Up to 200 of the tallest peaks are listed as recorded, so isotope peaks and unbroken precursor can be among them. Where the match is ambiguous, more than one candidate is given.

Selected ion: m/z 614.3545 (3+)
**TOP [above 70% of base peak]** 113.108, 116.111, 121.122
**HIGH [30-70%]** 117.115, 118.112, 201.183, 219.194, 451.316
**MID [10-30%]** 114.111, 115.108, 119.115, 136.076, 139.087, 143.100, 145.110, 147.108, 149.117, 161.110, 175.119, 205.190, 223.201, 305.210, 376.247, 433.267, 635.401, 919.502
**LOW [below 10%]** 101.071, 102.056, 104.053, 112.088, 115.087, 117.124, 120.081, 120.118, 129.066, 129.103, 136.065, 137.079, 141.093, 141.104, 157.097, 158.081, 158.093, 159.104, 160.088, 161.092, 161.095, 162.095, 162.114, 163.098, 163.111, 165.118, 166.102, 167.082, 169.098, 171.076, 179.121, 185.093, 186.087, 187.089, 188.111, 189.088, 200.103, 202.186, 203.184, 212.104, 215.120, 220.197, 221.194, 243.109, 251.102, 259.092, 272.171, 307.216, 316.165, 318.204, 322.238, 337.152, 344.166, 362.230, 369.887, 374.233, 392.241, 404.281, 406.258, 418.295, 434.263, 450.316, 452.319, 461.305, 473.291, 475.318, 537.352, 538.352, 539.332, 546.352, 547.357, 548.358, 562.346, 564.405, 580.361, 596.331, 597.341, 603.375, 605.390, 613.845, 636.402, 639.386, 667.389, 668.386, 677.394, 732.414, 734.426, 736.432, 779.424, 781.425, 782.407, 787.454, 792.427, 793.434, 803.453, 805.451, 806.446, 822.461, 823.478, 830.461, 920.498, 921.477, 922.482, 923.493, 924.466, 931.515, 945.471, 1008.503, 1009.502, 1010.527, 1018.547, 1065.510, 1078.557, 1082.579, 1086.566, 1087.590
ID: [iTRAQ8plex]-QIMGANVSTPSK[iTRAQ8plex] (90%)
Modified residues: an iTRAQ 8-plex tag on the N-terminus and an iTRAQ 8-plex tag on K12
Elemental formula: C65[13C]14H137N21[15N]2O24S
Calculated monoisotopic mass: 1840.0338 Da
Error: +4.3 ppm
Share of listed intensity explained: 52%
Bonds covered: 9 of 11
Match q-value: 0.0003
Measured neutral mass: 1840.042 Da
Order taken from the database: G4-A5, S8-T9
Fragment matches: 451.316 (y1), 538.352 (y2), 635.401 (y3), 318.204 (y3 2+), 823.478 (y5), 433.267 (b1), 546.352 (b2), 677.394 (b3), 805.451 (b5), 919.502 (b6), 1087.590 (b8-H2O), 243.109 (int GAN), 101.071 (imm(Q)), 104.053 (imm(M)), 305.210 (intact tag), 113.108 (reporter), 114.111 (reporter), 115.108 (reporter), 116.111 (reporter), 117.115 (reporter), 118.112 (reporter), 119.115 (reporter), 120.118 (reporter), 121.122 (reporter), 452.319 (y1 iso1), 547.357 (b2 iso1), 636.402 (y3 iso1), 920.498 (b6 iso1)

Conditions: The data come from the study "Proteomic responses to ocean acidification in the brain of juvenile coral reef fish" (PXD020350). Source species: Acanthochromis polyacanthus. Sample details: material: whole brain; time: juvenile, 5 weeks old; extract: protein, tryptic peptides, SCX fractionated; mixed channels: control and elevated CO2 (short-term, long-term, inter-generational) for sensitive and tolerant parental phenotypes. Enzymatic digestion was performed using trypsin. Measurements were performed with Q Exactive HF as the instrument.